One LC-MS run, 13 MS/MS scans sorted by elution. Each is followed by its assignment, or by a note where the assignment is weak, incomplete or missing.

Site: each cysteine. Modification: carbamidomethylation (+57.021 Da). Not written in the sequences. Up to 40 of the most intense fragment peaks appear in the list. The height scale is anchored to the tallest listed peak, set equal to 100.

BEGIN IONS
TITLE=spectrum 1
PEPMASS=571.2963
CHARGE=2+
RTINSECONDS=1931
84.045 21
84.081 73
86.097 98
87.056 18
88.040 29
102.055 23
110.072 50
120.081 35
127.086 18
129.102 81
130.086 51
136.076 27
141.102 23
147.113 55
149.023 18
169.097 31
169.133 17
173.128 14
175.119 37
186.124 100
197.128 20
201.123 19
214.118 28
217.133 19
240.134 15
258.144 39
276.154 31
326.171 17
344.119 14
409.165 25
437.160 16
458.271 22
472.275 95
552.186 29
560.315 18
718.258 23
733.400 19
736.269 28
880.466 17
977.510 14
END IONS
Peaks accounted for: nothing assigned
Proposed peptide: no confident match

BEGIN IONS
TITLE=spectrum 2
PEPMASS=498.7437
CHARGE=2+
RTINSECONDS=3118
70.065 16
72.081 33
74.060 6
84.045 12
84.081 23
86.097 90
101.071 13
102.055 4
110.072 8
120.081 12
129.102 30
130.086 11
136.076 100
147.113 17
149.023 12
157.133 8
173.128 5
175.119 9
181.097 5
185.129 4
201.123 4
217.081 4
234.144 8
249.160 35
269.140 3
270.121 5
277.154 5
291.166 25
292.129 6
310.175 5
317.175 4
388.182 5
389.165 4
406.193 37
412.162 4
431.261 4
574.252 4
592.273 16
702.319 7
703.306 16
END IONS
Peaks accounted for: 147.113: y1 +K; 234.144: y2 +S; 291.166: y3 +G; 406.193: y4 +N[+0.9840]; 592.273: y5 +W; 277.154: b2 +LY; 129.102: y1-H2O; 130.086: y1-NH3; 389.165: y4-NH3; 702.319: y6-H2O; 703.306: y6-NH3; 388.182: b3-NH3; 249.160: a2; 292.129: int. YQ; 84.045: immonium Q-NH3; 84.081: immonium K-NH3; 86.097: immonium L/I; 101.071: immonium Q; 136.076: immonium Y
Proposed peptide: LYQWN[+0.9840]GSK
P(correct): 99%
Explained intensity: 74%
Order not shown by the fragments: L1-Y2

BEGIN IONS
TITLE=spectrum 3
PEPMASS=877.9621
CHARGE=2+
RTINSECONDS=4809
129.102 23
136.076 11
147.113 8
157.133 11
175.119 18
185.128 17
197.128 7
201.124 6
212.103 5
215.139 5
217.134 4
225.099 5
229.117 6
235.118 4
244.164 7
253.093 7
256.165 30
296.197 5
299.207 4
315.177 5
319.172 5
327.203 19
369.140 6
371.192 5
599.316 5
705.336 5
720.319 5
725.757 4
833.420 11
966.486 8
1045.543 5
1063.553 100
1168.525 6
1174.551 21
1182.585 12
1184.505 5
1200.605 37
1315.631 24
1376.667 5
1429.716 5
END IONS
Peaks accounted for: 175.119: y1 +R; 319.172: y3 +GS; 1063.553: y10; 1200.605: y11 +H; 1315.631: y12 +D; 185.128: b2 +AI; 256.165: b3 +A; 327.203: b4 +A; 1045.543: y10-H2O; 157.133: a2; 299.207: a4; 201.124: int. ID-CO; 225.099: int. DH-CO; 229.117: int. ID; 235.118: int. HP; 253.093: int. DH; 371.192: int. AAID; 136.076: immonium Y
Proposed peptide: AIAAIDHPSNVYAIGSR
P(correct): 99%
Explained intensity: 65%
Order not shown by the fragments: A1-I2, P8-I14, G15-S16

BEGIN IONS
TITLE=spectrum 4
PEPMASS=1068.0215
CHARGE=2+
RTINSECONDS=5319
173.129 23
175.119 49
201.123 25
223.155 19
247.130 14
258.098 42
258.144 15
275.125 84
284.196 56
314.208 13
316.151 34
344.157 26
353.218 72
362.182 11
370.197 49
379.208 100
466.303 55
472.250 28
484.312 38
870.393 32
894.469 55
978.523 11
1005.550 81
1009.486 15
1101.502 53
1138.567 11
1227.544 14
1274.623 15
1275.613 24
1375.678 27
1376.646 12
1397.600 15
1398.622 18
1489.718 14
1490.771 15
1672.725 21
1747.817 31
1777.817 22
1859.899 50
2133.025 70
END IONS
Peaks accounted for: 175.119: y1 +R; 379.208: y3 +GF; 894.469: y8; 1009.486: y9 +D; 1274.623: y11 +HQ; 1375.678: y12 +T; 1859.899: y16; 275.125: b2 +HH; 362.182: y3-NH3; 370.197: b3-H2O; 247.130: a2; 314.208: int. SLL; 316.151: int. DSL
Proposed peptide: HHIEELTHQDSLLSDGFR as its M+1 isotope
P(correct): 85%
Explained intensity: 38%
Order not shown by the fragments: I3-L6, H8-Q9, S11-D15, G16-F17

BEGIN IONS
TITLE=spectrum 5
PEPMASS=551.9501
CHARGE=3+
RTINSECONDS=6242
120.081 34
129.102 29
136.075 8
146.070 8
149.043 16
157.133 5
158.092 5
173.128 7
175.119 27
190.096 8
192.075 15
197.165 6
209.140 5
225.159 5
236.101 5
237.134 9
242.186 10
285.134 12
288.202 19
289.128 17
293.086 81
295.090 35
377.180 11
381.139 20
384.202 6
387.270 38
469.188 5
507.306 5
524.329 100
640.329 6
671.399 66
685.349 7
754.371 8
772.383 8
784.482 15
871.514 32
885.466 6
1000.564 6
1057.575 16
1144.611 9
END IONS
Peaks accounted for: 175.119: y1 +R; 288.202: y2 +L; 387.270: y3 +V; 524.329: y4 +H; 671.399: y5 +F; 784.482: y6 +L; 871.514: y7 +S; 1000.564: y8 +E; 1057.575: y9 +G; 1144.611: y10 +S; 242.186: b2 +KL; 158.092: y1-NH3; 507.306: y4-NH3; 754.371: y13-H2O²⁺; 225.159: b2-NH3; 685.349: b7-H3PO4; 772.383: b8-H3PO4; 885.466: b9-H3PO4; 209.140: int. HV-CO; 237.134: int. HV; 285.134: int. FH; 384.202: int. FHV; 120.081: immonium F
Proposed peptide: KLS[+79.9663]TSGESLFHVLR
P(correct): 80%
Also possible: KLST[+79.9663]SGESLFHVLR (10%); KLSTS[+79.9663]GESLFHVLR (5%)
Localization is not certain.

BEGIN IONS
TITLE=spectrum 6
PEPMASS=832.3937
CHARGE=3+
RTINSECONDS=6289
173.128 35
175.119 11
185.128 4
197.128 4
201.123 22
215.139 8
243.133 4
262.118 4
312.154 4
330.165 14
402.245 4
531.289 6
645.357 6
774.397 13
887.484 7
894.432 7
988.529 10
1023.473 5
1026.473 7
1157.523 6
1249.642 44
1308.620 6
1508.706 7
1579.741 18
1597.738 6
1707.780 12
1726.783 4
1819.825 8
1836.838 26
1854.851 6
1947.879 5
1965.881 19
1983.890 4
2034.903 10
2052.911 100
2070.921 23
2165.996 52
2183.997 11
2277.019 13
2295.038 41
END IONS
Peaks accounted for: 175.119: y1 +R; 402.245: y3 +NI; 531.289: y4 +E; 894.432: y7 +AYE; 1023.473: y8 +E; 1308.620: y10 +RE; 1707.780: y14; 1026.473: y17²⁺ +SEQ; 201.123: b2 +SL; 330.165: b3 +E; 1947.879: y16-NH3; 2034.903: y17-NH3; 2277.019: y19-NH3; 312.154: b3-H2O; 173.128: a2
Proposed peptide: SLEISEQEAAQREEAYEENIR as its M+1 isotope
P(correct): 65%
Also possible: SLEISEQEAAQ[+0.9840]REEAYEENIR (20%)
The 1 Da shift has two readings: isotope or deamidation.

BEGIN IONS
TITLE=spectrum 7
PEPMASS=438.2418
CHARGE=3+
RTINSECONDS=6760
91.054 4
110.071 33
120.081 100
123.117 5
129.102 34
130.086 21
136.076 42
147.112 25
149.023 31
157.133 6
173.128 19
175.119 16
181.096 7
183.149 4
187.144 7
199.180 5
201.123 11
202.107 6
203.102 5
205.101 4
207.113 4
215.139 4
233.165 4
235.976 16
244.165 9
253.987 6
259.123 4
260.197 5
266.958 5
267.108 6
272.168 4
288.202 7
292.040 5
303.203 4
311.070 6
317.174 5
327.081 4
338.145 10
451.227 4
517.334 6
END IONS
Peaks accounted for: 147.112: y1 +K; 260.197: y2 +I; 187.144: y3²⁺ +L; 129.102: y1-H2O; 130.086: y1-NH3; 207.113: a2; 173.128: int. SL-CO; 201.123: int. SL; 110.071: immonium H; 120.081: immonium F; 136.076: immonium Y
Proposed peptide: FSAFHYVSLIK as its M+1 isotope
P(correct): 25%

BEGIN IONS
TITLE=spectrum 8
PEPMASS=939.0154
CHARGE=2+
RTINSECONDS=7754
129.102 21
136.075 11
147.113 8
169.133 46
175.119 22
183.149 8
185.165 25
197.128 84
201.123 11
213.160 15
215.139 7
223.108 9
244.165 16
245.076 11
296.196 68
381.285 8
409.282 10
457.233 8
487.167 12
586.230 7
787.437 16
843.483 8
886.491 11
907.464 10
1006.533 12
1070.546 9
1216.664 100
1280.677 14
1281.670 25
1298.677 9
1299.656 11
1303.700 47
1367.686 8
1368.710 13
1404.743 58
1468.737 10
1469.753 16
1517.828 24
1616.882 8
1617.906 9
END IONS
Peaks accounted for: 175.119: y1 +R; 907.464: y9; 1070.546: y10 +Y; 1280.677: y12 +PI; 1367.686: y13 +S; 1468.737: y14 +T; 197.128: b2 +PV; 296.196: b3 +V; 409.282: b4 +I; 1006.533: y10-CH4SO; 1216.664: y12-CH4SO; 1303.700: y13-CH4SO; 1404.743: y14-CH4SO; 1517.828: y15-CH4SO; 169.133: a2; 381.285: a4; 136.075: immonium Y
Proposed peptide: PVVITSPIYGSM[+15.9949]TGIIGR
P(correct): 90%
Explained intensity: 65%
Order not shown by the fragments: P1-V2, P7-I8, G10-G17

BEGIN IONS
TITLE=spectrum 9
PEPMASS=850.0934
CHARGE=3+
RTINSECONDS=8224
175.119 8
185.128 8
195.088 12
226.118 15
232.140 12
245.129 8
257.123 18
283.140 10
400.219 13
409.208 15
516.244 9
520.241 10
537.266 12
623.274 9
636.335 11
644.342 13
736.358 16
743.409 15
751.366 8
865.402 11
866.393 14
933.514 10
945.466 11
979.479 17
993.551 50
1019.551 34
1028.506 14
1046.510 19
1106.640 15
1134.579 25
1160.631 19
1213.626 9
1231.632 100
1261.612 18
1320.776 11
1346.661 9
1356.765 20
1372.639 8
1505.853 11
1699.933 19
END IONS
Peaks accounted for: 409.208: y3 +FDK; 537.266: y4 +Q; 636.335: y5 +V; 751.366: y6 +N[+0.9840]; 866.393: y7 +D; 979.479: y8 +I; 1261.612: y11 +GPQ; 400.219: b4; 644.342: b6 +PF; 743.409: b7 +V; 945.466: b9 +SD; 1046.510: b10 +T; 520.241: y4-NH3; 1372.639: y12-NH3; 1028.506: b10-H2O; 283.140: int. QGP
Proposed peptide: KVGDPFVSDTIQGPQIDN[+0.9840]VQFDK
P(correct): 99%
Explained intensity: 31%
Order not shown by the fragments: K1-D4, P5-F6, S8-D9, I11-Q12, G13-Q15, F21-K23

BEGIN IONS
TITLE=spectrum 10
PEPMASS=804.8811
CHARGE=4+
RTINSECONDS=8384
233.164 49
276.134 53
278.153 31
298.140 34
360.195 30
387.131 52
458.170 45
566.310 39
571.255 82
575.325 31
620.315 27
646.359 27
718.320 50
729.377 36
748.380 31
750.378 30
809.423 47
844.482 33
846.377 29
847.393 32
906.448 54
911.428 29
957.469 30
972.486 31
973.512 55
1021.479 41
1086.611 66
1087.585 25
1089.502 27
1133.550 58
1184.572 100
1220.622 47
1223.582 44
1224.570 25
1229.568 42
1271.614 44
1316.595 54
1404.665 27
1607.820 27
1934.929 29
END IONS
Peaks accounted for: 846.377: y15²⁺
Proposed peptide: IVDAINQLNSSLEKCTSRCDM[+15.9949]YGLLGVSG
P(correct): 25%

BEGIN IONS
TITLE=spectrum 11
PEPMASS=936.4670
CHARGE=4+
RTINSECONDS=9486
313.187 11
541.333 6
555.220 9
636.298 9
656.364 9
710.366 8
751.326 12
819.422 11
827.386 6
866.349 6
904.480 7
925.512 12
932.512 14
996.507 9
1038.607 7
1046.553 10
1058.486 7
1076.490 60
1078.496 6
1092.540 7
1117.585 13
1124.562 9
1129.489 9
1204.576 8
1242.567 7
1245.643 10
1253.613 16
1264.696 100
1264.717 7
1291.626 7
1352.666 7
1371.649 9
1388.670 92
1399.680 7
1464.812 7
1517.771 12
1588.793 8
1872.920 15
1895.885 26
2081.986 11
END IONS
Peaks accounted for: 636.298: y5; 751.326: y6 +D; 866.349: y7 +D; 1076.490: y9 +PL; 1204.576: y10 +K; 1291.626: y11 +S; 1388.670: y12 +P; 1588.793: y14 +SL; 1895.885: y17 +GSY; 2081.986: y19 +SV; 541.333: b5; 656.364: b6 +D; 819.422: b7 +Y; 932.512: b8 +L; 1046.553: b9 +N; 1117.585: b10 +A; 1245.643: b11 +Q; 1058.486: y9-H2O; 1371.649: y12-NH3; 313.187: int. AQL
Proposed peptide: AKEVLDYLNAQLSNTSVGSYSLPSKPLDDCSELK as its M+1 isotope
P(correct): 65%
Also possible: AKEVLDYLNAQLSN[+0.9840]TSVGSYSLPSKPLDDCSELK (20%)
The 1 Da shift has two readings: isotope or deamidation.

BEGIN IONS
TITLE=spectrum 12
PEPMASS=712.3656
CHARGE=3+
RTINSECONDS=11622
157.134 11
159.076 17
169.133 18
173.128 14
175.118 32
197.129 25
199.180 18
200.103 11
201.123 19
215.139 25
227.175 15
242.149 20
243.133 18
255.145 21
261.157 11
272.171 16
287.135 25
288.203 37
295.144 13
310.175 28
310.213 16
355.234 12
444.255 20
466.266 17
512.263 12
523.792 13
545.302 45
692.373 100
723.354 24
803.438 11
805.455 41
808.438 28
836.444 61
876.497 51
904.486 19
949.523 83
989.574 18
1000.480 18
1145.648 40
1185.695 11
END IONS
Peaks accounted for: 310.175: y2 +YK; 466.266: y4 +GV; 1000.480: y9; 159.076: b2 +SA; 287.135: b3 +Q
Proposed peptide: SAQMLLQLLHNAFSN[+0.9840]GVYK
P(correct): 40%
Also possible: FTRSTLRSPYAYCLMIR (20%); SAQMLLQLLHN[+0.9840]AFSNGVYK (5%)

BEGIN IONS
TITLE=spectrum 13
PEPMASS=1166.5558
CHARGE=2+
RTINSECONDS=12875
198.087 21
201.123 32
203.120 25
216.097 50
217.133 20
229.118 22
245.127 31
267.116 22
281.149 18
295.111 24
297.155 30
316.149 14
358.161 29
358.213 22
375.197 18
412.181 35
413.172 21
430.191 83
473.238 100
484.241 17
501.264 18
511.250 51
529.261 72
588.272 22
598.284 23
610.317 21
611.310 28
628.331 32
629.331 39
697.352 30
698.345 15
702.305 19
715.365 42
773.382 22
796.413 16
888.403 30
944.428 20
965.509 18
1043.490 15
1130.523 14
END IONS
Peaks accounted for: 281.149: y2 +VY; 216.097: b2 +NT; 430.191: b4 +VD; 529.261: b5 +V; 628.331: b6 +V; 715.365: b7 +S; 1043.490: b10 +VND; 198.087: b2-H2O; 297.155: b3-H2O; 412.181: b4-H2O; 413.172: b4-NH3; 511.250: b5-H2O; 610.317: b6-H2O; 611.310: b6-NH3; 697.352: b7-H2O; 698.345: b7-NH3; 796.413: b8-H2O; 501.264: a5; 201.123: int. TV; 217.133: int. PF-CO; 229.118: int. ID; 245.127: int. PF; 267.116: int. YM-CO; 295.111: int. YM; 316.149: int. TVD; 358.161: int. DLE; 358.213: int. PFI; 473.238: int. DPFI
Proposed peptide: NTVDVVSVNDPFIDLEYMVY
P(correct): 90%
Explained intensity: 77%
Order not shown by the fragments: N1-T2, V3-D4, V8-D10, P11-M18, V19-Y20

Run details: Origin (species): Schistosoma mansoni. The proteins were cleaved with trypsin.